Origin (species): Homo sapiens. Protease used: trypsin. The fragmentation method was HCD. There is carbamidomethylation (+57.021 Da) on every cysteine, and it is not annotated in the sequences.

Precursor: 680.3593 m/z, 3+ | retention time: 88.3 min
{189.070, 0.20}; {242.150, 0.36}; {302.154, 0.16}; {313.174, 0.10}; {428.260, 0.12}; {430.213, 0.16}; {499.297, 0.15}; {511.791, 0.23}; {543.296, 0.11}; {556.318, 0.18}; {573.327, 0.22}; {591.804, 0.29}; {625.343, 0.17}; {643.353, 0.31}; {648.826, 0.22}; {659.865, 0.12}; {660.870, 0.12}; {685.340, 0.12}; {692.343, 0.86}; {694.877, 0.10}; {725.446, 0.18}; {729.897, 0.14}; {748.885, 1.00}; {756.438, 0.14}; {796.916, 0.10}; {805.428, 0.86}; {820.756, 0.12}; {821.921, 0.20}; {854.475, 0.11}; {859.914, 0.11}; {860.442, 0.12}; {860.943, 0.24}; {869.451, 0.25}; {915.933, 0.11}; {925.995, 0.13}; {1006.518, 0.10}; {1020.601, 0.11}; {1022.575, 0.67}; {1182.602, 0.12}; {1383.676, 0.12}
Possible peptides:
  GMLQLLSNCPAETAHLRK [99%]
Calculated monoisotopic mass: 2038.0452 Da; Mass error: +5.3 ppm; Matched intensity: 72%; Bond coverage: 10 of 17; Taxon: Homo sapiens
Ions assigned: b2 = 189.070, int LQ = 242.150, b3 = 302.154, b4 = 430.213, y9 2+ = 511.791, b5 = 543.296, y10 2+ = 591.804, y11 2+ = 648.826, y12 2+ = 692.343, y6 = 725.446, y13 2+ = 748.885, y14-NH3 2+ = 796.916, y14 2+ = 805.428, y7 = 854.475, b16-H2O 2+ = 859.914, y15-H2O 2+ = 860.442, y15-NH3 2+ = 860.943, y15 2+ = 869.451, y16 2+ = 925.995, y9 = 1022.575, y10 = 1182.602, y12 = 1383.676